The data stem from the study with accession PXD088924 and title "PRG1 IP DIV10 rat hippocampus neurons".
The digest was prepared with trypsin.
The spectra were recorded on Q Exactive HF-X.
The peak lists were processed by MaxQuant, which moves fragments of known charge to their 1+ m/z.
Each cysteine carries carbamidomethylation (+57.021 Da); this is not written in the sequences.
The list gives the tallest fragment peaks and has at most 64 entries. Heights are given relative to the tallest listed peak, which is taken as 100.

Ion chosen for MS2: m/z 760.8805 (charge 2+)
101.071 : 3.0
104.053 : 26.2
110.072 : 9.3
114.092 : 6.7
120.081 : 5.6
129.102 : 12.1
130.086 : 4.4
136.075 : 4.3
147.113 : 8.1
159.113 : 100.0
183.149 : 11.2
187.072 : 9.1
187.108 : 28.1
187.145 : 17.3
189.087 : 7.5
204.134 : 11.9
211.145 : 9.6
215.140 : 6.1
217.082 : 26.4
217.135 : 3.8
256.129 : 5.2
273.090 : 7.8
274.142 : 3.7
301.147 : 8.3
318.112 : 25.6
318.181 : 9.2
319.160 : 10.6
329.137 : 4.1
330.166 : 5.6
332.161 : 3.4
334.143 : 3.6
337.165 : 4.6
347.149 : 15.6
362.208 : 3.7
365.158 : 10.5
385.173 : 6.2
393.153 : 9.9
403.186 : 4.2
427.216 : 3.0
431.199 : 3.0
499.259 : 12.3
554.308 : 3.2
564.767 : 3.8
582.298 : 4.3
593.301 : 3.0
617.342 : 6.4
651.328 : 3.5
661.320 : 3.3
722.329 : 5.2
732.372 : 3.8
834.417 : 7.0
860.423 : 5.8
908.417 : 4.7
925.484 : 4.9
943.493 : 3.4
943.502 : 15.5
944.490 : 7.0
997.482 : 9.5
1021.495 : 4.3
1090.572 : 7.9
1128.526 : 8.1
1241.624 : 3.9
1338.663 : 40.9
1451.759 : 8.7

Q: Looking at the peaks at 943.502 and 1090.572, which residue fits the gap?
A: The distance between the peaks is 147.070, which fits the residue mass of phenylalanine (F), 147.068.

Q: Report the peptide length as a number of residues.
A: It contains 13 residues.

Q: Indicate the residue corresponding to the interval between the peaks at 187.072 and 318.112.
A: The gap comes to 131.040. The residue that fits is methionine (M), residue mass 131.040.

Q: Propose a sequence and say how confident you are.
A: DAMLFPSFIHSQK
Reliability: near certain

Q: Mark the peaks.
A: 147.11 is y1 | 362.21 is y3 | 499.26 is y4 | 943.50 is y8 | 1090.57 is y9 | 187.07 is b2 | 318.11 is b3 | 431.20 is b4 | 129.10 is y1-H2O | 130.09 is y1-NH3 | 925.48 is y8-H2O | 332.16 is internal FPS | 101.07 is immonium Q | 104.05 is immonium M | 110.07 is immonium H | 120.08 is immonium F

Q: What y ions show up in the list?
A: y1, y3, y4, y8 and y9.

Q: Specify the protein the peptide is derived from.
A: Catalase (Cat, P04762), residues 157 to 169.

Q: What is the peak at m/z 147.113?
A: The peak at m/z 147.113 is y1: the last residue (K), charge 1+.